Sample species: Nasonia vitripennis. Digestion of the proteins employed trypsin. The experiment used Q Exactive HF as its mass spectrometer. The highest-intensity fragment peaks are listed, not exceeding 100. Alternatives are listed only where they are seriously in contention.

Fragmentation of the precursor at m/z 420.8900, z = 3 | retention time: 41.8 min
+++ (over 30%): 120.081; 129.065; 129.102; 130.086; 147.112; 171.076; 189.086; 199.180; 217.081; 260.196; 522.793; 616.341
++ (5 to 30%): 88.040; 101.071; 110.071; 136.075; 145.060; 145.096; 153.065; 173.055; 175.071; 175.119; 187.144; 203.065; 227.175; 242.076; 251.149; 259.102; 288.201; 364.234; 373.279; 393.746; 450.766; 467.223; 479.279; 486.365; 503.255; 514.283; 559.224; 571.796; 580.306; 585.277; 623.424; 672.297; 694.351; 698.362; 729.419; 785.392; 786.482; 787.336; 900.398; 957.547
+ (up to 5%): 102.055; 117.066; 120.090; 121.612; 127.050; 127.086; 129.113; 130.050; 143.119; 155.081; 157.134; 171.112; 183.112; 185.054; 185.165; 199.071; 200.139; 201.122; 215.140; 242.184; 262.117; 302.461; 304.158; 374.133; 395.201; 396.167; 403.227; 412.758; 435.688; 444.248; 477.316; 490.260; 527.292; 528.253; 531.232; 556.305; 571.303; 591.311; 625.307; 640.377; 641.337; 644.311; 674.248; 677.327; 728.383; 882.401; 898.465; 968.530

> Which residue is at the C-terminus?
Lysine, i.e. K.

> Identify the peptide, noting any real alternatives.
1. TDSGNYHLLLK, probability 99%

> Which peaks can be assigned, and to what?
88.04 -> D immonium, 110.07 -> H immonium, 117.07 -> internal-SG-CO, 127.05 -> internal-SG-H2O, 129.10 -> y1-H2O, 130.09 -> y1-NH3, 136.08 -> Y immonium, 145.06 -> internal-SG, 147.11 -> y1, 175.07 -> internal-DS-CO, 185.05 -> internal-DS-H2O, 187.14 -> y3(2+), 189.09 -> a2, 199.07 -> b2-H2O, 199.18 -> internal-LL-CO, 203.07 -> internal-DS, 217.08 -> b2, 227.18 -> internal-LL, 242.18 -> y2-H2O, 251.15 -> internal-HL, 259.10 -> internal-SGN, 260.20 -> y2, 364.23 -> internal-HLL, 373.28 -> y3, 393.75 -> y6(2+), 435.69 -> b8-H2O(2+), 450.77 -> y7(2+), 477.32 -> internal-HLLL, 479.28 -> y8(2+), 486.37 -> y4, 514.28 -> y9-NH3(2+), 522.79 -> y9(2+), 527.29 -> internal-YHLL, 528.25 -> internal-NYHL, 571.30 -> y10-H2O(2+), 571.80 -> y10-NH3(2+), 580.31 -> y10(2+), 623.42 -> y5, 786.48 -> y6, 957.55 -> y8

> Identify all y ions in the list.
y1, y2, y3, y4, y5, y6, y7, y8, y9 and y10.